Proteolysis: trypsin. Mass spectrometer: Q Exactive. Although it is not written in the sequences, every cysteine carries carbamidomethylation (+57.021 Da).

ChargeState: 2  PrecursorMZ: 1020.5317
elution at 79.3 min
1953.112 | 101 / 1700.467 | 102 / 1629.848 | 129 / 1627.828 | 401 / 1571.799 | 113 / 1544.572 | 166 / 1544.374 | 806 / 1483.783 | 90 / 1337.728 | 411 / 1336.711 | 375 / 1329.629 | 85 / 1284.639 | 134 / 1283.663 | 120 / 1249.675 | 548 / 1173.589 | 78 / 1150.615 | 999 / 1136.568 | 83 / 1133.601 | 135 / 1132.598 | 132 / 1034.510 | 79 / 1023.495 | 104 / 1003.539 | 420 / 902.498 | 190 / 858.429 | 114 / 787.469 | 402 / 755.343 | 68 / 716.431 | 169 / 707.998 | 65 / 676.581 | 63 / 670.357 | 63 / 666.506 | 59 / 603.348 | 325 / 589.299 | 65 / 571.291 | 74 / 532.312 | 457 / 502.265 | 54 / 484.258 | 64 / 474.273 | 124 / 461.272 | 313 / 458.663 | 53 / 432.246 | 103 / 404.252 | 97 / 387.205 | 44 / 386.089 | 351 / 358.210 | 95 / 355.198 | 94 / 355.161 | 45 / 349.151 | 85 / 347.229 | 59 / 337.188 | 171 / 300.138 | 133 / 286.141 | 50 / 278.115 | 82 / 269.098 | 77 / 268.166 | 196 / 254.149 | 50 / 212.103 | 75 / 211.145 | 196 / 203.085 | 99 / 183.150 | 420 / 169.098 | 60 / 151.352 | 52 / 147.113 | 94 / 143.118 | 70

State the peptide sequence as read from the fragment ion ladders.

The precursor at m/z 1020.5317 with charge 2+ has a neutral mass of 2039.049 Da.

From a start of water plus a proton (19.018), the y ions read from the C-terminal end:
y1 147.113: +128.095 = K
y3 347.229: +200.116 = tentatively L/I + S, or T + V, order unknown
y4 404.252: +57.023 = G
y5 461.272: +57.020 = G
y6 532.312: +71.040 = A
y7 603.348: +71.036 = A
y8 716.431: +113.083 = L/I
y9 787.469: +71.038 = A
y10 902.498: +115.029 = D
y11 1003.539: +101.041 = T
y12 1150.615: +147.076 = F
y13 1249.675: +99.060 = V
y14 1336.711: +87.036 = S
y15 1483.783: +147.072 = F
y17 1627.828: +144.045 = tentatively G + S, order unknown
From the final y ion to the whole peptide (MH+): 412.23 = a gap, not read here

From the N-terminus, the b series, with one proton (1.007) as its origin:
b2 203.085: +202.078 = tentatively A + M, or D + S, or T + T, order unknown
b3 300.138: +97.053 = P

Joining the ladders at b 300.138 and y 1627.828: 113.10 = L/I

Combined: (202.078 Da)PL(144.045 Da)FSVFTDALAAGG(200.116 Da)K. These steps give only the mass of each gap. L is written for L/I.

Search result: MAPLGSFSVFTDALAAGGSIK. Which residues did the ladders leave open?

202.078 Da is MA, whose residues add up to 202.078.
144.045 Da is GS, whose residues add up to 144.053.
200.116 Da is SI, whose residues add up to 200.116.
Its calculated mass is 2039.040 Da, and the precursor gives 2039.049.

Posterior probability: 99%
Peak labels: 147.11 is y_1; 169.10 is internal AP; 183.15 is internal PL-CO; 203.09 is b_2; 211.15 is internal PL; 268.17 is internal PLG; 300.14 is b_3; 347.23 is y_3; 355.20 is internal PLGS; 404.25 is y_4; 461.27 is y_5; 502.27 is internal PLGSF; 532.31 is y_6; 589.30 is internal PLGSFS; 603.35 is y_7; 716.43 is y_8; 787.47 is y_9; 902.50 is y_10; 1003.54 is y_11; 1132.60 is y_12-H2O; 1133.60 is y_12-H2O iso1; 1150.62 is y_12; 1249.68 is y_13; 1336.71 is y_14; 1483.78 is y_15; 1627.83 is y_17